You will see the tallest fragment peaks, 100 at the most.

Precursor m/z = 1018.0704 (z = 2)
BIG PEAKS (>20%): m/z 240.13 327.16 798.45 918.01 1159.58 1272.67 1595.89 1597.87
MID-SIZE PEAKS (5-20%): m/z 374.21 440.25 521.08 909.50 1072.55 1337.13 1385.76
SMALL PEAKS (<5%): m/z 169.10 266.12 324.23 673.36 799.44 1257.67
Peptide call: ISPAAPLILSYHVALDQAR
ID confidence: very strong, 99%
Other contenders: none in contention
Modified residues: none | Precursor error: +0.0 ppm | Cleavages seen: 9 of 18 | Protein's organism: Pseudomonas putida | Measured neutral mass: 2034.126 Da | Order taken from the database: I1-S2, P3-A5, P6-L7, H12-V13, A14-D16, Q17-R19
Labelled peaks: 374.21 y3, 673.36 y6, 909.50 y8, 1072.55 y9, 1159.58 y10, 1272.67 y11, 1385.76 y12, 1595.89 y14, 798.45 y14 2+, 918.01 y17 2+, 440.25 b5, 169.10 internal PA, 240.13 internal PAA, 324.23 internal PLI, 327.16 internal SPAA

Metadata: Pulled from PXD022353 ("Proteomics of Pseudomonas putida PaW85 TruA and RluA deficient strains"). The sample originates from Pseudomonas putida KT2440. Sample details: strain: PaW85 (KT2440 isogenic); material: whole cells; genotype: wild type; medium: M9 glucose + casamino acids; time: mid-log phase. Enzyme: trypsin. Spectra were acquired on LTQ Orbitrap XL.